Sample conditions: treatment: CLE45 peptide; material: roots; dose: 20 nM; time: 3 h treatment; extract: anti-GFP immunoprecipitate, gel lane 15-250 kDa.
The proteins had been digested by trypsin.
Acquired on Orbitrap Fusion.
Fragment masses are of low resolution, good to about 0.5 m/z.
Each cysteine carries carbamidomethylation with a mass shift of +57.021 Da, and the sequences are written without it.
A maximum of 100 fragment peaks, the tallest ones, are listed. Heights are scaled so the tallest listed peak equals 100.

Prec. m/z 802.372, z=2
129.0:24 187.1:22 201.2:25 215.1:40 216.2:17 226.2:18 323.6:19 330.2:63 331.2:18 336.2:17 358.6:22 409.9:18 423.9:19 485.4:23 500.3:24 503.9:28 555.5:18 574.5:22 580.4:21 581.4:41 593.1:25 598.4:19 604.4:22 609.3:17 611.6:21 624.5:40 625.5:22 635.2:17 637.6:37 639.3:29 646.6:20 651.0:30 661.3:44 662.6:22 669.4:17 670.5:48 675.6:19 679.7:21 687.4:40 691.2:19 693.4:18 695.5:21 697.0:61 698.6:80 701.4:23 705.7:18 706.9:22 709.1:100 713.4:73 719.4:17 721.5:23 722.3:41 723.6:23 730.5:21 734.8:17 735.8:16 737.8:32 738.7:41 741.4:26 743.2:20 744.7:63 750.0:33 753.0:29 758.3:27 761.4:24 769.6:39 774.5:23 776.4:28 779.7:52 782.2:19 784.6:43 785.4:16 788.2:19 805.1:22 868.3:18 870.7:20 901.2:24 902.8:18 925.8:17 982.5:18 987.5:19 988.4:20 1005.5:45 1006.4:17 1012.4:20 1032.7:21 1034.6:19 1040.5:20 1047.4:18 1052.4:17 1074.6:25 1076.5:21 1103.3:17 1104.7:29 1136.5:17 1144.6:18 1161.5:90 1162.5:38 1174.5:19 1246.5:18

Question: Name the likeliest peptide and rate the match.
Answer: DVDIGVNDHGANSYK [near certain]

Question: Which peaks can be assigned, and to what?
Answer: 187.1 -> a2, 215.1 -> b2, 330.2 -> b3, 500.3 -> b5, 581.4 -> y11(2+) or b6-H2O, 639.3 -> y6, 695.5 -> y13(2+), 713.4 -> b7, 776.4 -> y7, 988.4 -> y9-NH3, 1005.5 -> y9, 1006.4 -> y9 iso1, 1076.5 -> b11-NH3, 1104.7 -> y10, 1161.5 -> y11, 1162.5 -> y11 iso1

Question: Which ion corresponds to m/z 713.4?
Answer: The ion at m/z 713.4 is b7, corresponding to the first 7 residues (DVDIGVN), charge 1+.

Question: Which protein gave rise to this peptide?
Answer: Berberine bridge enzyme-like 19 (At4g20830, Q9SVG4), residues 483 to 497; it is shared, with other genes numbering 4.

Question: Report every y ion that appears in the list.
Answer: y6, y7, y9, y10, y11 and y13.

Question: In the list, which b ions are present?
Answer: b2, b3, b5 and b7.